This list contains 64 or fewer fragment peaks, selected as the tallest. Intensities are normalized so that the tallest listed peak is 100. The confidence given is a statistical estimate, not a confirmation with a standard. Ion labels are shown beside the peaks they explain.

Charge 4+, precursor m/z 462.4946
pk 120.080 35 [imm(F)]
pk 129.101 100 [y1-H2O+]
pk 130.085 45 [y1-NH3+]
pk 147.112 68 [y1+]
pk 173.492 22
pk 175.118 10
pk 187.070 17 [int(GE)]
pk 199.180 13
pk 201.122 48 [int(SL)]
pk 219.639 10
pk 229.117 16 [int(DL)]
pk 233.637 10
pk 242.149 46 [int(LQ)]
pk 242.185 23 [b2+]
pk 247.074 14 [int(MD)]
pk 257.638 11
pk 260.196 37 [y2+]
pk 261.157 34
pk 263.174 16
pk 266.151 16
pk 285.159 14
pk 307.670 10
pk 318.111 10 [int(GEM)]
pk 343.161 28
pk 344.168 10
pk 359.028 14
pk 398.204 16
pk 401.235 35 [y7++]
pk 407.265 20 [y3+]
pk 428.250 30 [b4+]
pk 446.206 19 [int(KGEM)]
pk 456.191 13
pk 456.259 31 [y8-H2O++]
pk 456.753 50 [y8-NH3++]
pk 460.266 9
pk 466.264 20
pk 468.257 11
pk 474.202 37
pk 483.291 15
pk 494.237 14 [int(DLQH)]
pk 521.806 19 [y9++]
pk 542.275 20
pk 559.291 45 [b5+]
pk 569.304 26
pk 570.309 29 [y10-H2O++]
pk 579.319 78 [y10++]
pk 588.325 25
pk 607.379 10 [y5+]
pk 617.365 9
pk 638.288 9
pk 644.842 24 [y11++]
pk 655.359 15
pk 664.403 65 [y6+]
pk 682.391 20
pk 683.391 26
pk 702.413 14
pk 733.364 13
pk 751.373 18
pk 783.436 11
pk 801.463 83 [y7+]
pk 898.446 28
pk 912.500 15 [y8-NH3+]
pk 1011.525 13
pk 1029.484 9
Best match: LKGEMMDLQHGSLFLK [0.99]
PTMs: none | Chemical formula: C82H135N21O23S2 | Explained intensity: 63% | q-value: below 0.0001 | Source protein: L-lactate dehydrogenase A chain (Ldha, P06151) | Species: Mus musculus | Neutral mass: 1845.949 Da | Order taken from the database: L1-K2, G3-E4, L8-Q9, S12-L13

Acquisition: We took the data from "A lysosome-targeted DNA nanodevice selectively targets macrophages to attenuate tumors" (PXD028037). The sample was prepared from Mus musculus. The proteins were cleaved with trypsin. The peptide ions were fragmented by HCD; the mass spectrometer was Orbitrap Fusion Lumos.